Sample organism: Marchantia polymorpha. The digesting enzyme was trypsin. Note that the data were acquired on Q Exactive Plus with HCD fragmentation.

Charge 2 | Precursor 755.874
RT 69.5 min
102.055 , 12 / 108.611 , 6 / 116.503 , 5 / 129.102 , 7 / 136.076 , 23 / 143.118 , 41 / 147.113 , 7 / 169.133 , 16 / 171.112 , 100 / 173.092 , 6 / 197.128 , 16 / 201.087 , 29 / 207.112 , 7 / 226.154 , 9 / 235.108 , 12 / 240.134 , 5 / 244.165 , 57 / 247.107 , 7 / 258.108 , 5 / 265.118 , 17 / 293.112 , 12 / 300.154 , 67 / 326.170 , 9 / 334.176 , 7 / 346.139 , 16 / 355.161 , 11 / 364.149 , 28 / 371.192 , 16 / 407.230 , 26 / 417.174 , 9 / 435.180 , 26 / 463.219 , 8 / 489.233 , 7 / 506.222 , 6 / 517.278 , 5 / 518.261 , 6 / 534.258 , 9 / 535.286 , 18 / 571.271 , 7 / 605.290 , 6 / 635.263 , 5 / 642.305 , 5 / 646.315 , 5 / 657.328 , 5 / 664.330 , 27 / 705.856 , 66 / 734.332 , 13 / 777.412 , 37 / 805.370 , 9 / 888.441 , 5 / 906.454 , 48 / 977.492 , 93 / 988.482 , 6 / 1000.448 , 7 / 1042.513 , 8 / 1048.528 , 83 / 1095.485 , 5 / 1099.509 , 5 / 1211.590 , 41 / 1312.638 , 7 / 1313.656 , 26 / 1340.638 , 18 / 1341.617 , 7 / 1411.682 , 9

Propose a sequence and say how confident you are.
VAEYAAELEQYPK
How sure: confident, 99%

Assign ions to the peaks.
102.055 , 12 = Imm-E / 108.611 , 6 = ? / 116.503 , 5 = ? / 129.102 , 7 = y1-18 / 136.076 , 23 = Imm-Y / 143.118 , 41 = a2 / 147.113 , 7 = y1 / 169.133 , 16 = ? / 171.112 , 100 = b2 / 173.092 , 6 = int(AE-28) / 197.128 , 16 = ? / 201.087 , 29 = int(AE) / 207.112 , 7 = int(YA-28) / 226.154 , 9 = y2-18 / 235.108 , 12 = int(YA) / 240.134 , 5 = ? / 244.165 , 57 = y2 / 247.107 , 7 = ? / 258.108 , 5 = int(EQ) / 265.118 , 17 = int(EY-28) / 293.112 , 12 = int(EY) / 300.154 , 67 = b3 / 326.170 , 9 = ? / 334.176 , 7 = ? / 346.139 , 16 = int(AEY-18) / 355.161 , 11 = ? / 364.149 , 28 = int(AEY) / 371.192 , 16 = int(LEQ) / 407.230 , 26 = y3 / 417.174 , 9 = ? / 435.180 , 26 = ? / 463.219 , 8 = b4 / 489.233 , 7 = ? / 506.222 , 6 = ? / 517.278 , 5 = y4-18 / 518.261 , 6 = y4-17 / 534.258 , 9 = b5 / 535.286 , 18 = y4 / 571.271 , 7 = ? / 605.290 , 6 = b6 / 635.263 , 5 = ? / 642.305 , 5 = ? / 646.315 , 5 = y5-18 / 657.328 , 5 = ? / 664.330 , 27 = y5 / 705.856 , 66 = ? / 734.332 , 13 = b7 / 777.412 , 37 = y6 / 805.370 , 9 = ? / 888.441 , 5 = y7-18 / 906.454 , 48 = y7 / 977.492 , 93 = y8 / 988.482 , 6 = ? / 1000.448 , 7 = ? / 1042.513 , 8 = ? / 1048.528 , 83 = y9 / 1095.485 , 5 = ? / 1099.509 , 5 = ? / 1211.590 , 41 = y10 / 1312.638 , 7 = ? / 1313.656 , 26 = ? / 1340.638 , 18 = y11 / 1341.617 , 7 = ? / 1411.682 , 9 = y12

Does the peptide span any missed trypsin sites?
Missed cleavages: none.